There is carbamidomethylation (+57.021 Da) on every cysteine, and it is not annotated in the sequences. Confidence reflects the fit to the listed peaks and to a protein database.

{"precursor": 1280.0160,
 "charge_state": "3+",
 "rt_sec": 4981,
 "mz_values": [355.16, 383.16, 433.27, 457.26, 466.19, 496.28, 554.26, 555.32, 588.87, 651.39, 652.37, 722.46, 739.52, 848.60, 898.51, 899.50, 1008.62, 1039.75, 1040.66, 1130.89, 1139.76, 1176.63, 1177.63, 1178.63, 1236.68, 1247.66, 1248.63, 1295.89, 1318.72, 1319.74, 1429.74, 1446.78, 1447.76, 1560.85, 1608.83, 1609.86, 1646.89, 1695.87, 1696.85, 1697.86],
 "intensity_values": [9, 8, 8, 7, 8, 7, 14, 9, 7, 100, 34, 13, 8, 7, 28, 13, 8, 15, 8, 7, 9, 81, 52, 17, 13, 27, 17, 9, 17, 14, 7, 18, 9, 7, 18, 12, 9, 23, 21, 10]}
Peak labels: 457.26 [y5] | 554.26 [y6 +P] | 651.39 [y7 +P] | 722.46 [y8 +A] | 1008.62 [y11 +SAQ] | 1176.63 [y13 +PA] | 588.87 [y13++] | 1247.66 [y14 +A] | 1318.72 [y15 +A] | 1447.76 [y16 +Q(deam)] | 1560.85 [y17 +I] | 433.27 [b3 +YRL] | 898.51 [b8] | 1236.68 [b12] | 1608.83 [b16] | 1695.87 [b17 +S] | 848.60 [b17++] | 1039.75 [b21++] | 1139.76 [b23++ +LS] | 1429.74 [y16-H2O] | 652.37 [y7 13C] | 899.50 [b8 13C] | 1177.63 [y13 13C] | 1248.63 [y14 13C] | 1609.86 [b16 13C] | 1696.85 [b17 13C]
Proposed peptides:
1. YRLPPGVDPAAVTSALSPEGVLSIQ(deam)AAPASAQAPPPAAAK, probability 20%
2. YRLPPGVDPAAVTSALSPEGVLSIQAAPASAQAPPPAAAK selected as M+1, probability 15%
Measured neutral mass: 3837.026 Da

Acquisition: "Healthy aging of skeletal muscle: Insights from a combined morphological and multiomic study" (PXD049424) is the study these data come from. The sample was sourced from Homo sapiens. Proteolysis: trypsin. Instrument: Orbitrap Fusion Lumos; fragmentation: HCD. MS2 resolution: low (0.5 m/z tolerance).